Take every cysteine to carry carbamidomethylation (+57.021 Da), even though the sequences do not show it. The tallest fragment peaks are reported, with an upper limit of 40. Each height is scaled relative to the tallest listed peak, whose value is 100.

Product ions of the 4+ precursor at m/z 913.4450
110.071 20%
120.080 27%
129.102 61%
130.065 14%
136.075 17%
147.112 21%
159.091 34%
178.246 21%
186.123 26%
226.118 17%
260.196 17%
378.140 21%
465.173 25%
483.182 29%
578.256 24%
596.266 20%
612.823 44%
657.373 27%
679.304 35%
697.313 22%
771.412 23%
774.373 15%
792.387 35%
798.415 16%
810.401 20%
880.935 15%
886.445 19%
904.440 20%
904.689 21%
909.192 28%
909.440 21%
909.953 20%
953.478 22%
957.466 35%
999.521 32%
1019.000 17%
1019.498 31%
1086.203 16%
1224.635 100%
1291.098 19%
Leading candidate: [Acetyl]-ESHSITIFIGEDDKMFYGEGKPQLDNPNWLK, highly likely, 90%
PTMs: acetylation on the N-terminus | Formula: C165H244N40O52S | Precursor error: +3.0 ppm | Explained intensity: 86% | Observed mass: 3649.751 Da
Identified fragments: immonium H = 110.071; immonium F = 120.080; y1-H2O = 129.102; immonium Y = 136.075; y1 = 147.112; immonium W = 159.091; int(GK) = 186.123; int(PQ) = 226.118; y2 = 260.196; b3-H2O = 378.140; b4-H2O = 465.173; b4 = 483.182; b5-H2O = 578.256; b5 = 596.266; y10++ = 612.823; y5 = 657.373; b6-H2O = 679.304; b6 = 697.313; y6 = 771.412; b7-H2O = 792.387; y14++ = 798.415; b7 = 810.401; y7 = 886.445; precursor-NH3++++ = 909.192; precursor-NH3++++ isotope = 909.440; y16++ = 953.478; b8 = 957.466; y8 = 999.521; y17++ = 1019.000; y17++ isotope = 1019.498; y10 = 1224.635; y22++ = 1291.098

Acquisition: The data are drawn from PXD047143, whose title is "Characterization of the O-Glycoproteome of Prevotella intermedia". The specimen is from Prevotella intermedia ATCC 25611 = DSM 20706. Experimental condition: strain: ATCC 25611. Cleaved with trypsin. The measurements were made on Orbitrap Fusion Lumos.